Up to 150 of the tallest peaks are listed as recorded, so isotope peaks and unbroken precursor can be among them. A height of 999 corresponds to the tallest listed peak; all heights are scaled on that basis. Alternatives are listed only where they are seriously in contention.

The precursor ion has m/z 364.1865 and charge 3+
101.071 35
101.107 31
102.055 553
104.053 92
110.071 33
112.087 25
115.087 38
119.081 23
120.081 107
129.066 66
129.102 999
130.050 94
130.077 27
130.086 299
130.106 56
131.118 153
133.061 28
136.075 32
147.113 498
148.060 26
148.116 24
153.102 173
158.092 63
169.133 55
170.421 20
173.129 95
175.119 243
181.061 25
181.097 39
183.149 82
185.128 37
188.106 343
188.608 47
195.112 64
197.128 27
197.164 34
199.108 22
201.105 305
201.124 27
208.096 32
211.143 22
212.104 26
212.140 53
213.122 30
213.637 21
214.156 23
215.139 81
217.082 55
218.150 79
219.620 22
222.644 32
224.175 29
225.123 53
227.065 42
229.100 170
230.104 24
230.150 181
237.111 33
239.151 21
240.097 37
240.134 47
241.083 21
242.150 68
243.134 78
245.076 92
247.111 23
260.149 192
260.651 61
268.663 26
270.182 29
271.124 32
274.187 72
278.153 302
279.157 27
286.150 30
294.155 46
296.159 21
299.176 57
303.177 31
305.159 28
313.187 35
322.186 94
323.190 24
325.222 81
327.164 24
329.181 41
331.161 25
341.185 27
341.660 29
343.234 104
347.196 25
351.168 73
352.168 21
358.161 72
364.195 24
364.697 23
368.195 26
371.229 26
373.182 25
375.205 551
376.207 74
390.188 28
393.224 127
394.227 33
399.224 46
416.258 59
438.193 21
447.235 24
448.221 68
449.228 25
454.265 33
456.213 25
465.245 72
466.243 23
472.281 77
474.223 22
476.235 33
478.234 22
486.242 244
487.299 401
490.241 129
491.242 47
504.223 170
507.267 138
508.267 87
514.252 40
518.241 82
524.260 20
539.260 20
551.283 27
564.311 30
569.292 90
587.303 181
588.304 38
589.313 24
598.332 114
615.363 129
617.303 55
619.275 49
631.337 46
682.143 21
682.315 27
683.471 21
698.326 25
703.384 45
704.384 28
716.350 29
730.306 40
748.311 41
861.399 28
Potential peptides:
* TKLEDEPMK (0.99)
Mods: none; Theoretical neutral mass: 1089.5376 Da; Error: +0.1 ppm; Share of listed intensity explained: 44%; Bond coverage: 7 of 8; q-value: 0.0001; Taxon: Marchantia polymorpha; Order not shown by the fragments: T1-K2
Peak assignments:
* 147.113 = y1
* 278.153 = y2
* 375.205 = y3
* 188.106 = y3(2+)
* 619.275 = y5
* 748.311 = y6
* 861.399 = y7
* 230.150 = b2
* 343.234 = b3
* 587.303 = b5
* 294.155 = b5(2+)
* 716.350 = b6
* 129.102 = y1-H2O
* 130.086 = y1-NH3
* 486.242 = y4-H2O
* 730.306 = y6-H2O
* 212.140 = b2-H2O
* 213.122 = b2-NH3
* 325.222 = b3-H2O
* 454.265 = b4-H2O
* 569.292 = b5-H2O
* 358.161 = LED internal
* 371.229 = KLE internal
* 101.107 = K immonium
* 102.055 = E immonium
* 104.053 = M immonium
* 148.116 = y1 13C
* 188.608 = y3(2+) 13C
* 279.157 = y2 13C
* 376.207 = y3 13C
* 588.304 = b5 13C
* 589.313 = b5 13C2

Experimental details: The biological source of the sample is Marchantia polymorpha. Proteins were cut into peptides with trypsin. Spectra were acquired by HCD fragmentation; the instrument was Q Exactive Plus.